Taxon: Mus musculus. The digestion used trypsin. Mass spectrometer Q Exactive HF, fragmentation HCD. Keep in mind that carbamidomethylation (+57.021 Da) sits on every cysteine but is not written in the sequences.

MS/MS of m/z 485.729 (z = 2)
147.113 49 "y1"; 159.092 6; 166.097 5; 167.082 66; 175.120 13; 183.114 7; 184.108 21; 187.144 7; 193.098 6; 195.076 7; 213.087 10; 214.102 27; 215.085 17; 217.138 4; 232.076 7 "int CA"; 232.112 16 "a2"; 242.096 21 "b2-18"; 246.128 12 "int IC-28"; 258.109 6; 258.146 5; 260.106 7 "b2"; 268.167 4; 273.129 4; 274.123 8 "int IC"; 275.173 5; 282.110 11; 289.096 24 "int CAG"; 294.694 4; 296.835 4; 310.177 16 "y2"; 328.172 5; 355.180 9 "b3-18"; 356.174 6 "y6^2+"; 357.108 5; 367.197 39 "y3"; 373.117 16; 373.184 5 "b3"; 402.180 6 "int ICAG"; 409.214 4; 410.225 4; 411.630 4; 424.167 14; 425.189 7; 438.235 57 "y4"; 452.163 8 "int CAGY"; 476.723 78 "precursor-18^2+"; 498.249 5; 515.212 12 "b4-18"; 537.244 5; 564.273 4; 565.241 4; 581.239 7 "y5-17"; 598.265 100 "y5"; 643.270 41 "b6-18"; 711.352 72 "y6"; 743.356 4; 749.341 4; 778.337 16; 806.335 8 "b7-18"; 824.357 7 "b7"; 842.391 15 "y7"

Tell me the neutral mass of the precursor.
M = (m/z − 1.00728) × 2 = 969.443 Da.

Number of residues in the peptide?
Its length is 8 residues.

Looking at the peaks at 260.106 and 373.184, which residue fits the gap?
Delta = 113.078; match: leucine or isoleucine (L/I) (residue mass 113.084).

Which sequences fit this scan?
QMICAGYK (99%)